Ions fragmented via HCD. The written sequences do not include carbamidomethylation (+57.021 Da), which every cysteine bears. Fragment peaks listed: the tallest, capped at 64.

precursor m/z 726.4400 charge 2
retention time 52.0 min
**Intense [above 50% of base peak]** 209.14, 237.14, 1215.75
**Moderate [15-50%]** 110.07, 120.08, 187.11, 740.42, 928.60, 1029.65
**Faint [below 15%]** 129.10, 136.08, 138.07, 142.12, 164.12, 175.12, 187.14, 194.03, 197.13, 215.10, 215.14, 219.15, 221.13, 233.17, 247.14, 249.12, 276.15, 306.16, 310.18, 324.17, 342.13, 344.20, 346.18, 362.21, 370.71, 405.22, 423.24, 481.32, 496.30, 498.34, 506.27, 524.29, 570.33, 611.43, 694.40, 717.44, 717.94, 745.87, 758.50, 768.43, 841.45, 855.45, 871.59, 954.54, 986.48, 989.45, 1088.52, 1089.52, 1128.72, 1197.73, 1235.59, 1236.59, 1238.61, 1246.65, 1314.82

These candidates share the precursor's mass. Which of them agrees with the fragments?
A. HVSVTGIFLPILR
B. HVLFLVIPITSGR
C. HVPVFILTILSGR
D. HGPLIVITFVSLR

Best fit: A

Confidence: 99%
Peak annotations: 110.07 (imm(H)); 120.08 (imm(F)); 175.12 (y1+); 187.11 (VS internal); 209.14 (a2+); 237.14 (b2+); 306.16 (b3-H2O+); 324.17 (b3+); 405.22 (b4-H2O+); 423.24 (b4+); 481.32 (y4-NH3+); 498.34 (y4+); 506.27 (b5-H2O+); 524.29 (b5+); 611.43 (y5+); 694.40 (b7+); 717.44 (precursor-H2O++); 758.50 (y6+); 841.45 (b8+); 871.59 (y7+); 928.60 (y8+); 954.54 (b9+); 1029.65 (y9+); 1128.72 (y10+); 1197.73 (y11-H2O+); 1215.75 (y11+); 1314.82 (y12+)